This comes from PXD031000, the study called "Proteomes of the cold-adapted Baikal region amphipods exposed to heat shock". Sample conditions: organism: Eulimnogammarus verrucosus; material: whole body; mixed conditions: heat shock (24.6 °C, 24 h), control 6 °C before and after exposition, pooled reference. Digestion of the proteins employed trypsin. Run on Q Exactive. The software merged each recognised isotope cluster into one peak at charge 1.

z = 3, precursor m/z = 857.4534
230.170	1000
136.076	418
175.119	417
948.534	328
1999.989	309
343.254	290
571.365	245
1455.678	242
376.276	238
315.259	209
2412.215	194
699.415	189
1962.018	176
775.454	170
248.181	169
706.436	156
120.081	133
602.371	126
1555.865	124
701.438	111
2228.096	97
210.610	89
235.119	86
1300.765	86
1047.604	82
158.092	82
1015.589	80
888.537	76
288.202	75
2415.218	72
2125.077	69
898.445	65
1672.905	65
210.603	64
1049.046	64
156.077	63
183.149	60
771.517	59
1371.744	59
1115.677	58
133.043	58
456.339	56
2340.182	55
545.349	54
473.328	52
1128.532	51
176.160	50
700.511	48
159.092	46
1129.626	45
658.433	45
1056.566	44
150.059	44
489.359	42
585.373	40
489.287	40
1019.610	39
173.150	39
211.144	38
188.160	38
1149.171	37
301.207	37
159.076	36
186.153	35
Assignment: (tmt)-ILDFGLARPTETEMTGYVATR
P(correct): 99%
Mods: a TMT 6/10/11-plex tag on the N-terminus; Calculated mass: 2569.3413 Da; Share of listed intensity explained: 55%; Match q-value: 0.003
Ion assignments:
- F immonium, 120.081
- Y immonium, 136.076
- y1-NH3, 158.092
- int(TG), 159.076
- y1, 175.119
- whole tag, 230.170
- a1, 315.259
- b1, 343.254
- b2, 456.339
- b3, 571.365
- b5, 775.454
- b6, 888.537
- y8, 898.445
- b8, 1115.677
- y10, 1128.532
- y13, 1455.678
- b13, 1672.905
- b16, 1962.018
- y18, 1999.989
- b17, 2125.077
- y20, 2228.096